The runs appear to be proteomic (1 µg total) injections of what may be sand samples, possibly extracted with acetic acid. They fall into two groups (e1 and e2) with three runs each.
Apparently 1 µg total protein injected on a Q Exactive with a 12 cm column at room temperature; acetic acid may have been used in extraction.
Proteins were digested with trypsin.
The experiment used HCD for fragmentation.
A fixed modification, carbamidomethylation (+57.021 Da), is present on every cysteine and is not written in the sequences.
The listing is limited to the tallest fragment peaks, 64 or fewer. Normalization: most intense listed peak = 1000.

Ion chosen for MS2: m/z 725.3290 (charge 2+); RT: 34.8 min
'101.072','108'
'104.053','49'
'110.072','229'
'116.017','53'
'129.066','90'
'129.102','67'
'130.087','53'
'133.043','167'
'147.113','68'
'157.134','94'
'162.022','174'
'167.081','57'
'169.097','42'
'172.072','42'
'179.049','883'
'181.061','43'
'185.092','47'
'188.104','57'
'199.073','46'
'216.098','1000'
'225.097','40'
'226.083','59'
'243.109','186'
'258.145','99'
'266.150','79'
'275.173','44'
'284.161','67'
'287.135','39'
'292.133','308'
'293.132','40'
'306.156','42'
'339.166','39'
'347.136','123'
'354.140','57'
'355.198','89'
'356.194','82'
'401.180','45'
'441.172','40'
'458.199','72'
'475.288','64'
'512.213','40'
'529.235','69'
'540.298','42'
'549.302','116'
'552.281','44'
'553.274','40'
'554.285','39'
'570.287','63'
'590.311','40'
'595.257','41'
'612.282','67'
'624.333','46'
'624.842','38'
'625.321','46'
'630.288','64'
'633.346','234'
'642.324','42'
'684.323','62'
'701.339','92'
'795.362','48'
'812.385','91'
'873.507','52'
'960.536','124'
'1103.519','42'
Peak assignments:
mz,ion
216.098,b(2)
179.049,y(1)
292.133,y(2)
243.109,internal QN
133.043,immonium C(cam)
347.136,b(3)
101.072,immonium Q
258.145,internal SVA
701.339,b(7)
355.198,internal PSVA
356.194,internal NQL
266.150,internal PSV-H2O
458.199,internal SQNQ
284.161,internal PSV
612.282,b(6)-H2O
630.288,b(6)
570.287,internal PSVASQ
188.104,a(2)
167.081,internal PS-H2O
104.053,immonium M
185.092,internal PS
199.073,b(2)-NH3
401.180,internal ASQN
1103.519,y(10)
287.135,internal ASQ
Call: TNMPSVASQNQLC (prob. 99%)
PTMs: only the fixed ones | Monoisotopic mass: 1448.6388 Da | Matched intensity: 60% | Bond coverage: 6 of 12 | Observed mass: 1448.643 Da | Specificity: one end was not made by the enzyme